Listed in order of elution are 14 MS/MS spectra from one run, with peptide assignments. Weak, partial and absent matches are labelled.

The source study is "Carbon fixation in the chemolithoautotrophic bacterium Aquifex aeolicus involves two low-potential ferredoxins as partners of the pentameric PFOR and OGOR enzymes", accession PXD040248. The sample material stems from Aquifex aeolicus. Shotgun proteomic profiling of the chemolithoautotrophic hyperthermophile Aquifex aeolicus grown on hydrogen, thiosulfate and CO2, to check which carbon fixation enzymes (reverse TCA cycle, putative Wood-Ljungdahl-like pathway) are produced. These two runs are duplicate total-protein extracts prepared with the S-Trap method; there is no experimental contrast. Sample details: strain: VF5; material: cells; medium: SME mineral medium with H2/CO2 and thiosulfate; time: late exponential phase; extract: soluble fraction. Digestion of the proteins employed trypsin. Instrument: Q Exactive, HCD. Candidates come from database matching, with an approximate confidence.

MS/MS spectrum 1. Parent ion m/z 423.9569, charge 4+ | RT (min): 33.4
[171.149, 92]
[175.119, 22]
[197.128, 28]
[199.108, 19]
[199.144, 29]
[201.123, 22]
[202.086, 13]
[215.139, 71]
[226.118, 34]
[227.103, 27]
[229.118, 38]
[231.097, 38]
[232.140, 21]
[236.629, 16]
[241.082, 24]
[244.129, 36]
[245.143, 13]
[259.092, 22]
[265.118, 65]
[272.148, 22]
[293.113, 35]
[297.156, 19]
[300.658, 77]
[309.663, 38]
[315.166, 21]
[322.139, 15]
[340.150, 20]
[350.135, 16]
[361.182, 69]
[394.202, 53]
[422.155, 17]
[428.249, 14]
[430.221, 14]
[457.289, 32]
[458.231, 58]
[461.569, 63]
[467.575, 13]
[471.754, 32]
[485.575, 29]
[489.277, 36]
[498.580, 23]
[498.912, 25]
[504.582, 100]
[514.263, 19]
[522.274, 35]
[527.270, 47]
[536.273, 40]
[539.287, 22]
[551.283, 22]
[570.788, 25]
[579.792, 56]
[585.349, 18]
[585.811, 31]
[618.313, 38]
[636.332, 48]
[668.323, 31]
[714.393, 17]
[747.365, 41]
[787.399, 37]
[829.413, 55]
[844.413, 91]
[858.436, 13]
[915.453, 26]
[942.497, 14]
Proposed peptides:
1) YEEIDKAPEEKE[Carbamidomethyl]R (confidence 0.70)
What each peak is:
175.119	y1
361.182	y2
489.277	y3
245.143	y3++
618.313	y4
309.663	y4++
747.365	y5
844.413	y6
915.453	y7
458.231	y7++
522.274	y8++
579.792	y9++
636.332	y10++
467.575	y11+++
293.113	b2
422.155	b3
236.629	y3-NH3++
300.658	y4-H2O++
570.788	y9-H2O++
265.118	a2
315.166	internal DKA
428.249	internal IDKA

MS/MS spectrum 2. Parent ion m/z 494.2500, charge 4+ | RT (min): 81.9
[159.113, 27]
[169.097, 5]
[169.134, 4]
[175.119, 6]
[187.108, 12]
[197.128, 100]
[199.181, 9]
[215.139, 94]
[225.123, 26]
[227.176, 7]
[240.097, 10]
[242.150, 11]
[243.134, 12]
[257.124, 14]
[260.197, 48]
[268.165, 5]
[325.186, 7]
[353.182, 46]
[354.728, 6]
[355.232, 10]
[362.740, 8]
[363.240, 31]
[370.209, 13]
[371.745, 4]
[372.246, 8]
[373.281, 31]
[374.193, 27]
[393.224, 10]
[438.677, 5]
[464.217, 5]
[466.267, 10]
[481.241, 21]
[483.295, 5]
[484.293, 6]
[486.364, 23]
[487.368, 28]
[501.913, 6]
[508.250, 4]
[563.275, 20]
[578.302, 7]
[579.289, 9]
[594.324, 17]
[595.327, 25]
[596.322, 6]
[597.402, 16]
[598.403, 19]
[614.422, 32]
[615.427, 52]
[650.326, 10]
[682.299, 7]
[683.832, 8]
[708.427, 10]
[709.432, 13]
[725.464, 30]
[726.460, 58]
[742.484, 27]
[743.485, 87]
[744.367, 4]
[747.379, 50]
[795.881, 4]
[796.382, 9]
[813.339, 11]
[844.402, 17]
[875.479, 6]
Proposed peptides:
1) VSVPSHC[Carbamidomethyl]SLMKPAADAFR isolated at M+1 (confidence 0.99)
Formula: C85H137N25O25S2
Calculated mass: 1971.9659 Da
Share of listed intensity explained: 19%
Cleavages seen: 12 of 17
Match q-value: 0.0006
Protein's organism: Aquifex aeolicus
Order not shown by the fragments: V1-S2, C7-M10, A16-F17
What each peak is:
175.119	y1
393.224	y3
508.250	y4
579.289	y5
650.326	y6
747.379	y7
374.193	y7++
875.479	y8
683.832	y12++
501.913	y13+++
795.881	y14++
844.402	y15++
563.275	y15+++
187.108	b2
169.097	b2-H2O
268.165	b3-H2O
159.113	a2
796.382	y14++ iso1

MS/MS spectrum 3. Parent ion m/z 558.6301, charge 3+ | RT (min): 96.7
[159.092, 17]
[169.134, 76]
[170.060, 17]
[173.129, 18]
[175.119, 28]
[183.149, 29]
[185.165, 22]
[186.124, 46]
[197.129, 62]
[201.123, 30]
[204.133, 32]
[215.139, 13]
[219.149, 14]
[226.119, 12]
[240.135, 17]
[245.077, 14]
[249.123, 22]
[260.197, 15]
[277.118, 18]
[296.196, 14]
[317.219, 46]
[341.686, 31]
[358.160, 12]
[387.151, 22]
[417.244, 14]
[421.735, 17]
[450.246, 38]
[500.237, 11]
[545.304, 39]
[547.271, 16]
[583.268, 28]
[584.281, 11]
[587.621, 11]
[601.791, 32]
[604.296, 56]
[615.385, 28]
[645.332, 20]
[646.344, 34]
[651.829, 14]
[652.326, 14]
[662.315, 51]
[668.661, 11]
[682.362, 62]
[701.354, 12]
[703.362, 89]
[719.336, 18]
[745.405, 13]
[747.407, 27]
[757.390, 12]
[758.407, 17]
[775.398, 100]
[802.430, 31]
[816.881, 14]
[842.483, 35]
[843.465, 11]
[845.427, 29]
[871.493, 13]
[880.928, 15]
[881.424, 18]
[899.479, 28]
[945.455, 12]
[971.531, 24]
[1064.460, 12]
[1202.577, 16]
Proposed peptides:
1) KFEEAGIPVVGDD[Carbamidomethyl]IK (confidence 0.30)
2) KFEEAGIPVVGD[Carbamidomethyl]DIK (confidence 0.30)
3) KFEEAGIPVVGDDIK[Carbamidomethyl] (confidence 0.15)
What each peak is, assuming the first:
260.197	y2
547.271	y4
604.296	y5
703.362	y6
802.430	y7
899.479	y8
450.246	y8++
662.315	b6
775.398	b7
757.390	b7-H2O
747.407	a7
296.196	internal PVV
387.151	internal EEAG

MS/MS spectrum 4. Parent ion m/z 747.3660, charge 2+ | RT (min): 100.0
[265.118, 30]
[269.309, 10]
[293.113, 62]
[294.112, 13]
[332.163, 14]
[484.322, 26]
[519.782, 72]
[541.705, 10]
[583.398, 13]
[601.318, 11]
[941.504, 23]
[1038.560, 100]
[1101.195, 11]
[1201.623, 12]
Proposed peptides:
1) YEYPGD[Carbamidomethyl]EVPVIR (confidence 0.25)
2) YEYPGDE[Carbamidomethyl]VPVIR (confidence 0.15)
What each peak is, assuming the first:
484.322	y4
583.398	y5
941.504	y8
1038.560	y9
519.782	y9++
1201.623	y10
601.318	y10++
293.113	b2
265.118	a2

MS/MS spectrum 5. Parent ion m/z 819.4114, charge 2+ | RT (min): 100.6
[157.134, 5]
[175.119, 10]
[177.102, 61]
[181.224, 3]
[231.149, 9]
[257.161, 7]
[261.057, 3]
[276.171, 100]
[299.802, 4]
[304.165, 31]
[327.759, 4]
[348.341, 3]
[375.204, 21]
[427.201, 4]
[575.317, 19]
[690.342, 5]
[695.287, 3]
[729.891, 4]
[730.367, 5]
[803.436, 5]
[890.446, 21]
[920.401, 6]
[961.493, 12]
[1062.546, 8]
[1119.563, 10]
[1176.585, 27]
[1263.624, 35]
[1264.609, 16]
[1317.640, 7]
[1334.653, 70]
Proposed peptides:
1) [Carbamidomethyl]-FVASGGTASLDSAIER (confidence 0.70)
What each peak is:
175.119	y1
575.317	y5
690.342	y6
803.436	y7
890.446	y8
961.493	y9
1062.546	y10
1119.563	y11
1176.585	y12
1263.624	y13
304.165	b2
375.204	b3
1334.653	b14
1317.640	y14-NH3
177.102	a1
276.171	a2

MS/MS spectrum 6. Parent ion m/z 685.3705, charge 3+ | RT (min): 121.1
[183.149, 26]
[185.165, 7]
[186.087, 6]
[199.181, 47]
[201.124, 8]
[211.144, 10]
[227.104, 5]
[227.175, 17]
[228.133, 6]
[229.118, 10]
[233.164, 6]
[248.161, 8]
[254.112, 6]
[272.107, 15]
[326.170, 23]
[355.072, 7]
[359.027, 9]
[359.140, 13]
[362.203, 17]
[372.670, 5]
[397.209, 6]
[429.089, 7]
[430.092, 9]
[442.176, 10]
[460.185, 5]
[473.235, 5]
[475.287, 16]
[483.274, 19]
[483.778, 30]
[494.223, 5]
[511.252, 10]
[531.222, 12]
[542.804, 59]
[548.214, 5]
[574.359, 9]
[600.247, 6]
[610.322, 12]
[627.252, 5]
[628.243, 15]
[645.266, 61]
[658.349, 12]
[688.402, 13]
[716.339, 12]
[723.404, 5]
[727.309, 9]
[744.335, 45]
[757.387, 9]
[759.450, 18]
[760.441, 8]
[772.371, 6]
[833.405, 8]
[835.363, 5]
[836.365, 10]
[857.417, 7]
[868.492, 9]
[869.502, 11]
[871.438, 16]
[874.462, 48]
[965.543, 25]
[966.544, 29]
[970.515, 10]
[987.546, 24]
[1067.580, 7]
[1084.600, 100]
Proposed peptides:
1) IIPC[Propionamide]STANVPLDANVLNTK (confidence 0.70)
What each peak is:
248.161	y2
362.203	y3
475.287	y4
574.359	y5
688.402	y6
874.462	y8
987.546	y9
1084.600	y10
542.804	y10++
227.175	b2
757.387	b7
871.438	b8
970.515	b9
1067.580	y10-NH3
857.417	y16-NH3++
199.181	a2
183.149	internal IP-CO
186.087	internal AN
201.124	internal LD-CO
211.144	internal IP
228.133	internal LN
229.118	internal LD
272.107	internal PC[Propionamide]
326.170	internal PLD
359.140	internal PC[Propionamide]S
397.209	internal PLDA
460.185	internal PC[Propionamide]ST
511.252	internal PLDAN
531.222	internal PC[Propionamide]STA
610.322	internal PLDANV
645.266	internal PC[Propionamide]STAN

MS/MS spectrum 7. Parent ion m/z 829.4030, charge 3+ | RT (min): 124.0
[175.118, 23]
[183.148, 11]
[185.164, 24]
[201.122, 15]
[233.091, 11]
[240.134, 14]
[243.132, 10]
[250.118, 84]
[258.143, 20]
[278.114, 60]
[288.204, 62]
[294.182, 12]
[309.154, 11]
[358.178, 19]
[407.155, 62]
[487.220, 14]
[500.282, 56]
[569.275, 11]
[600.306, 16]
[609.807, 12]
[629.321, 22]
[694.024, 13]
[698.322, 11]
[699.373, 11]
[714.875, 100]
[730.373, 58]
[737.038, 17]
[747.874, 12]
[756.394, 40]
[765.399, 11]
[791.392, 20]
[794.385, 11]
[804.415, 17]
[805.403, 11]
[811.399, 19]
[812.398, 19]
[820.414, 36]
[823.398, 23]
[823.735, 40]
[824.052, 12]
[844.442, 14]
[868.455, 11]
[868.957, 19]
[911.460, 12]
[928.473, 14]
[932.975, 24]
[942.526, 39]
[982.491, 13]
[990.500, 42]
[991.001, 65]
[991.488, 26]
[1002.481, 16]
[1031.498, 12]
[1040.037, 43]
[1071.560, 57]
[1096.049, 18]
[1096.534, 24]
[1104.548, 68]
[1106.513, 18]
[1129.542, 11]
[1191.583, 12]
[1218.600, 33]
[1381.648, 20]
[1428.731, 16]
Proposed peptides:
1) NYEVDEKLLSEEAERELYQK isolated at M+1 (confidence 0.85)
Formula: C108H169N27O40
Calculated mass: 2484.2020 Da
Share of listed intensity explained: 40%
Cleavages seen: 9 of 19
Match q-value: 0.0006
Protein's organism: Aquifex aeolicus
Order not shown by the fragments: N1-Y2, E11-K20
What each peak is:
1381.648	y11
747.874	y12++
804.415	y13++
868.455	y14++
932.975	y15++
990.500	y16++
1040.037	y17++
278.114	b2
407.155	b3
991.488	b8
1104.548	b9
1191.583	b10
258.143	y2-NH3
1096.049	y18-NH3++
250.118	a2
823.398	precursor-NH3+++
823.735	precursor-NH3+++ iso1
868.957	y14++ iso1
991.001	y16++ iso1

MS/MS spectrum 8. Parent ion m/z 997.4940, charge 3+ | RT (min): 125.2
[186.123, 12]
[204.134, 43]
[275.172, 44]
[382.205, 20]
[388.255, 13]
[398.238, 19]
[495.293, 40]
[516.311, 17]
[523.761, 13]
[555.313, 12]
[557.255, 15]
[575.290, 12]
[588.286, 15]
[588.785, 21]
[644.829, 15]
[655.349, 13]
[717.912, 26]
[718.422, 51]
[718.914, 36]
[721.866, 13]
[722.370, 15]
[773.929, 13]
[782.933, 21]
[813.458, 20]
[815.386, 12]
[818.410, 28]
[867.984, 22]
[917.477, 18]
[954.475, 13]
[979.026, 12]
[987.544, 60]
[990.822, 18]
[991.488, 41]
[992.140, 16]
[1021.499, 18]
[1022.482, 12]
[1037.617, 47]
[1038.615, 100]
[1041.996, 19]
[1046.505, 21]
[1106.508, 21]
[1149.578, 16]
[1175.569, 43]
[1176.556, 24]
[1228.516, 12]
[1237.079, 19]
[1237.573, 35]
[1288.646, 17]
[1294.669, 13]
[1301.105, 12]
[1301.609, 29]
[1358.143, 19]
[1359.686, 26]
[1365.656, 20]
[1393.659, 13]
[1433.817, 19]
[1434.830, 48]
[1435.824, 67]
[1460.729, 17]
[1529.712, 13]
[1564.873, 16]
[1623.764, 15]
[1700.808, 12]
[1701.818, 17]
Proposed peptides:
1) RSPNSLYVEELATYSEKDQFDQIAGK isolated at M+2 (confidence 0.99)
Formula: C131H202N34O46
Calculated mass: 2987.4512 Da
Share of listed intensity explained: 41%
Cleavages seen: 16 of 25
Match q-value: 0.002
Protein's organism: Aquifex aeolicus
Order not shown by the fragments: R1-L6, S15-E16, Q19-D21, G25-K26
What each peak is:
204.134	y2
275.172	y3
388.255	y4
516.311	y5
1021.499	y9
1149.578	y10
575.290	y10++
1365.656	y12
815.386	y14++
1700.808	y15
655.349	b6
818.410	b7
917.477	b8
523.761	b9++
1175.569	b10
588.286	b10++
1288.646	b11
644.829	b11++
1359.686	b12
1460.729	b13
1041.996	b18++
1237.079	b21++
1301.105	b22++
186.123	y2-H2O
721.866	b13-H2O++
990.822	precursor-H2O+++
588.785	b10++ iso1
722.370	b13-H2O++ iso1
1237.573	b21++ iso1
1301.609	b22++ iso1
1701.818	y15 iso1

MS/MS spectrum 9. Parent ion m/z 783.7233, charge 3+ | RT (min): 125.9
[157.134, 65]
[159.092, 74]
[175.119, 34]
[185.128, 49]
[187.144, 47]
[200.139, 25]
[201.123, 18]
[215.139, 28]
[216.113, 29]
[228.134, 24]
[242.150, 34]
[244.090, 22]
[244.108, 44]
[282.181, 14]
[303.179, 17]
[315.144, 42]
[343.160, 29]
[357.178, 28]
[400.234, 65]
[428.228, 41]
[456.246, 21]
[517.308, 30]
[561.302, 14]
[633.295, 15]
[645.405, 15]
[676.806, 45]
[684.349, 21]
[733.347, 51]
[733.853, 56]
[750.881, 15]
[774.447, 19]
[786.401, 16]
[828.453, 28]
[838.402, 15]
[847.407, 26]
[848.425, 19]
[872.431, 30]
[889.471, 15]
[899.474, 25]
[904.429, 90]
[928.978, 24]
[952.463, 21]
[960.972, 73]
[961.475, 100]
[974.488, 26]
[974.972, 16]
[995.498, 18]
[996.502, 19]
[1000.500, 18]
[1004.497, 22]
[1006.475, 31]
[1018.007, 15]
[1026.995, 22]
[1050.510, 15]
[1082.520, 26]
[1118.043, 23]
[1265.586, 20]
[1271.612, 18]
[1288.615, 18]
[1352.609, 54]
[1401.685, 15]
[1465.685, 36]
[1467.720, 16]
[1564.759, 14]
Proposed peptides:
1) IAGWINEVLSNM[Oxidation]DDEKTIQR isolated at M+1 (confidence 0.99)
Formula: C100H162N28O35S
Calculated mass: 2347.1478 Da
Share of listed intensity explained: 78%
Cleavages seen: 17 of 19
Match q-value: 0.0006
Protein's organism: Aquifex aeolicus
Order not shown by the fragments: N11-M12, T17-I18
What each peak is:
175.119	y1
303.179	y2
517.308	y4
645.405	y5
774.447	y6
889.471	y7
1004.497	y8
1265.586	y10
633.295	y10++
1352.609	y11
676.806	y11++
1465.685	y12
733.347	y12++
1564.759	y13
847.407	y14++
904.429	y15++
960.972	y16++
1082.520	y18++
1118.043	y19++
185.128	b2
242.150	b3
428.228	b4
1288.615	y11-CH4SO
838.402	y14-H2O++
872.431	y15-CH4SO++
952.463	y16-NH3++
157.134	a2
400.234	a4
187.144	internal TI-CO
200.139	internal IN-CO
201.123	internal LS
215.139	internal TI
216.113	internal GW-CO
228.134	internal IN
244.108	internal GW
315.144	internal AGW
343.160	internal NEV
357.178	internal INE
456.246	internal INEV
159.092	imm. W
733.853	y12++ iso1
961.475	y16++ iso1

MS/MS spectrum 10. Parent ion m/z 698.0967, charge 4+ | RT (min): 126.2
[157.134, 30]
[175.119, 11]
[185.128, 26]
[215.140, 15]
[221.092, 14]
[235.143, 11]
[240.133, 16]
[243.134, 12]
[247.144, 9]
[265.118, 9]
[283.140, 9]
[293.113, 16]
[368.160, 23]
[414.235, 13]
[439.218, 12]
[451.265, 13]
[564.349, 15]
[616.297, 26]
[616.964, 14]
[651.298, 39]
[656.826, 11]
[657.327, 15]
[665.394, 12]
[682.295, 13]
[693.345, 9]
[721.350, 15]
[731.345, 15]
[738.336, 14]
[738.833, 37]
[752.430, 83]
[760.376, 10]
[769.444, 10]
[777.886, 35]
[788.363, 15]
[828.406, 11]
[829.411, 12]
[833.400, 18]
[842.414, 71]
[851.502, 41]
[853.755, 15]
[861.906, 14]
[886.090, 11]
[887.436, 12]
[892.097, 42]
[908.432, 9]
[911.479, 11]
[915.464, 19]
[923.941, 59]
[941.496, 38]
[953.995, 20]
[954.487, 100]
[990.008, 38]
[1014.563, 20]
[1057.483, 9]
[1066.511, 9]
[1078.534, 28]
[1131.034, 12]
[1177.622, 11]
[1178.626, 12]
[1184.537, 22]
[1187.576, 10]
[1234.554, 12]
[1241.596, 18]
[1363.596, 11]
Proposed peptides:
1) LN[Deamidated]GKLEEGVYEIEKFEEKPDYEK isolated at M+2 (confidence 0.90)
Formula: C126H191N27O44
Calculated mass: 2786.3538 Da
Share of listed intensity explained: 36%
Cleavages seen: 14 of 22
Protein's organism: Aquifex aeolicus
Order not shown by the fragments: G3-K4, E7-G8, Y10-E11, F15-E16, E17-K18, P19-D20, Y21-K23
What each peak is:
439.218	y3
651.298	y5
908.432	y7
1184.537	y9
656.826	y10++
721.350	y11++
777.886	y12++
923.941	y14++
616.297	y14+++
1066.511	y17++
1131.034	y18++
1187.576	y19++
853.755	y21+++
892.097	y22+++
414.235	b4
842.414	b8
941.496	b9
833.400	y13-H2O++
693.345	precursor-NH3++++
657.327	y10++ iso1

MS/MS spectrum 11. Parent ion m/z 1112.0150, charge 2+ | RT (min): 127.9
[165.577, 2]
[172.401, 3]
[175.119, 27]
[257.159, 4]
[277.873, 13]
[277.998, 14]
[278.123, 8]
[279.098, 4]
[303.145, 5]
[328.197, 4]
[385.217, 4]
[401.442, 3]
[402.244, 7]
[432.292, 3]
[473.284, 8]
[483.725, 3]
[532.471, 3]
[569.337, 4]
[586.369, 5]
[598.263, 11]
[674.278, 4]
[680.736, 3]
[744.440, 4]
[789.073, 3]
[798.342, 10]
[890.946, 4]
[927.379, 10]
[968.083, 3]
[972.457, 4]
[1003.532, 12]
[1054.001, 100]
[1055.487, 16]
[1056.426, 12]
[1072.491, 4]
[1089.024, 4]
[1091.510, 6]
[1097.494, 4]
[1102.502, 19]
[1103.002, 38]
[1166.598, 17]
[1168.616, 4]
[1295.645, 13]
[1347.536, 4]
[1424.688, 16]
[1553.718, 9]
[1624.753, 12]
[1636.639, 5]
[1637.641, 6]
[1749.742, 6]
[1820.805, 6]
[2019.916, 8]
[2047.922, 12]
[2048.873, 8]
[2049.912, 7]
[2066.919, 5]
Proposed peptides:
1) DYYRAEEEYGAMSAIAGAVR isolated at M+1 (confidence 0.99)
Formula: C96H144N26O33S
Calculated mass: 2221.0110 Da
Share of listed intensity explained: 77%
Cleavages seen: 15 of 19
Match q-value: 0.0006
Protein's organism: Aquifex aeolicus
Order not shown by the fragments: G10-A11, S13-A14, G17-V19
What each peak is:
175.119	y1
402.244	y4
473.284	y5
586.369	y6
744.440	y8
1003.532	y11
1166.598	y12
1295.645	y13
1424.688	y14
1553.718	y15
1624.753	y16
890.946	y17++
972.457	y18++
1054.001	y19++
279.098	b2
598.263	b4
798.342	b6
927.379	b7
1056.426	b8
1347.536	b11
674.278	b11++
1636.639	b14
1749.742	b15
1820.805	b16
2047.922	b19
257.159	y2-NH3
328.197	y3-NH3
385.217	y4-NH3
569.337	y6-NH3
2019.916	a19
1102.502	precursor-H2O++
1103.002	precursor-NH3++
1637.641	b14 iso1

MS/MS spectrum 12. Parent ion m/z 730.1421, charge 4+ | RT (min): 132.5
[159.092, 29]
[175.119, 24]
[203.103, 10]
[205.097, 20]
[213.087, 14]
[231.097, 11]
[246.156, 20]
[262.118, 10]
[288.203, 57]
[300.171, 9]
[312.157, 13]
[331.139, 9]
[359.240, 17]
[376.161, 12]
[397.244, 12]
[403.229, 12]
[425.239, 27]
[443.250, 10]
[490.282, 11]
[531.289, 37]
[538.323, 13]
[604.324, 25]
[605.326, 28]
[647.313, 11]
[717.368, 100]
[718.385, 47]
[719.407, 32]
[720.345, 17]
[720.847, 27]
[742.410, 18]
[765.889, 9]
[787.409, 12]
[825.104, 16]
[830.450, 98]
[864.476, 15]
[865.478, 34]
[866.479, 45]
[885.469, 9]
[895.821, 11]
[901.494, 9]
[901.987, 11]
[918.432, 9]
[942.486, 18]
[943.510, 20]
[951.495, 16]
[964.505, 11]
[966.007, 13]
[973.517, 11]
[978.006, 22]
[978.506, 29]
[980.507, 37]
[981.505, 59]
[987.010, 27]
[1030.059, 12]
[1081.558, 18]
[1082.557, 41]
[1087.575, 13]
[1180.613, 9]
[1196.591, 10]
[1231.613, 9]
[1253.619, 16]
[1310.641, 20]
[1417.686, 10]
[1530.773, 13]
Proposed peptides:
1) ETVILWDKETGRPVYNAILWQDLR isolated at M+2 (confidence 0.99)
Formula: C134H207N35O38
Calculated mass: 2914.5341 Da
Share of listed intensity explained: 51%
Cleavages seen: 15 of 23
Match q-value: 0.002
Protein's organism: Aquifex aeolicus
Order not shown by the fragments: E1-T2, V3-I4, T10-N16
What each peak is:
175.119	y1
288.203	y2
403.229	y3
531.289	y4
717.368	y5
830.450	y6
901.494	y15++
966.007	y16++
1030.059	y17++
1087.575	y18++
1180.613	y19++
787.409	y19+++
825.104	y20+++
895.821	y22+++
231.097	b2
443.250	b4
742.410	b6
951.495	b16++
987.010	b17++
213.087	b2-H2O
312.157	b3-H2O
425.239	b4-H2O
538.323	b5-H2O
885.469	b15-H2O++
942.486	b16-H2O++
978.006	b17-H2O++
978.506	b17-NH3++
203.103	a2
300.171	internal LW
159.092	imm. W
901.987	y15++ iso1

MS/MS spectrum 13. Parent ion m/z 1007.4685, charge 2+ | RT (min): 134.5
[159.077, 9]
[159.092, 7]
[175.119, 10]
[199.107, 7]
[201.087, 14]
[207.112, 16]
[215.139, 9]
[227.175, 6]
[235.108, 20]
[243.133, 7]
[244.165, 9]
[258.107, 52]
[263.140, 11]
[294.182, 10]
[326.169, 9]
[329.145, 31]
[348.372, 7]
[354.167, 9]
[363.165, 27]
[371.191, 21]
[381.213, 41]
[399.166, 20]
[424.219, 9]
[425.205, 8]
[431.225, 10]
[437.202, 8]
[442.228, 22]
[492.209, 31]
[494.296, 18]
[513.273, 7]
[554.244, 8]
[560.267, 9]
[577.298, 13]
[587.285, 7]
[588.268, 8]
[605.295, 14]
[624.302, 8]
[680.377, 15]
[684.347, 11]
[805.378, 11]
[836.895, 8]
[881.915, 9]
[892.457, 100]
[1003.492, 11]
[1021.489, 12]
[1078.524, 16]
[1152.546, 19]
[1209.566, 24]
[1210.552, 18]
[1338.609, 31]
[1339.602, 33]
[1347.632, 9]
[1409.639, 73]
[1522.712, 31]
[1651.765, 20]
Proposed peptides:
1) YAQELAEM[Carbamidomethyl]EPDWISFK (confidence 0.35)
2) YAQELAEME[Carbamidomethyl]PDWISFK (confidence 0.25)
3) YAQELAE[Carbamidomethyl]MEPDWISFK (confidence 0.10)
What each peak is, assuming the first:
294.182	y2
381.213	y3
494.296	y4
680.377	y5
892.457	y7
1021.489	y8
1209.566	y9
1338.609	y10
1409.639	y11
1522.712	y12
1651.765	y13
235.108	b2
363.165	b3
492.209	b4
605.295	b5
805.378	b7
1003.492	y8-H2O
881.915	y14-NH3++
587.285	b5-H2O
588.268	b5-NH3
207.112	a2
577.298	a5
201.087	internal AE
215.139	internal EL-CO
243.133	internal EL
258.107	internal QE
329.145	internal AQE
371.191	internal QEL
399.166	internal PDW
442.228	internal AQEL
159.092	imm. W
1339.602	y10 iso1

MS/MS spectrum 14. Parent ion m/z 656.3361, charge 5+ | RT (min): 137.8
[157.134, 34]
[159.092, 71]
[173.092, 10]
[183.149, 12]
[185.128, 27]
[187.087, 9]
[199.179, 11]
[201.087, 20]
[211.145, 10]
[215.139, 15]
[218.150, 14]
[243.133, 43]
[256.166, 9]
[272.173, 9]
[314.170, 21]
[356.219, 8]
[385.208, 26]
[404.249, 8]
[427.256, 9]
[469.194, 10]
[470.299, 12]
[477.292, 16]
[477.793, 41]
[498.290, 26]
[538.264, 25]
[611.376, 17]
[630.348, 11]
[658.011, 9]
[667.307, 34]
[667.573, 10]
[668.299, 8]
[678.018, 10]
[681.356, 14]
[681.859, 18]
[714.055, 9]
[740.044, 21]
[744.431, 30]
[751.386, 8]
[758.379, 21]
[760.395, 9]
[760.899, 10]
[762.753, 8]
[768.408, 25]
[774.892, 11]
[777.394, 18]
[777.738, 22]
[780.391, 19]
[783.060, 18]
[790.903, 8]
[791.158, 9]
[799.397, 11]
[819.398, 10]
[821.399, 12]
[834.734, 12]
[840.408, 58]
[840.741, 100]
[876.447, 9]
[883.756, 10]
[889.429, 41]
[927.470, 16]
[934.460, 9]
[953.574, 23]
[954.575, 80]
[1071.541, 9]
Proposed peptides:
1) ALAELLFGDEDALIRLDMSEFKEEHSVAK isolated at M+1 (confidence 0.90)
Formula: C145H230N36O48S
Calculated mass: 3275.6384 Da
Share of listed intensity explained: 38%
Cleavages seen: 13 of 28
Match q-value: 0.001
Protein's organism: Aquifex aeolicus
Order not shown by the fragments: A1-L2, D11-A12, L13-K22, E23-H25, S26-V27, A28-K29
What each peak is:
218.150	y2
404.249	y4
799.397	y7
678.018	y17+++
740.044	y19+++
783.060	y20+++
821.399	y21+++
840.408	y22+++
889.429	y23+++
185.128	b2
256.166	b3
385.208	b4
498.290	b5
611.376	b6
157.134	a2
470.299	a5
314.170	internal LAE
356.219	internal ELL
427.256	internal LAEL
840.741	y22+++ iso1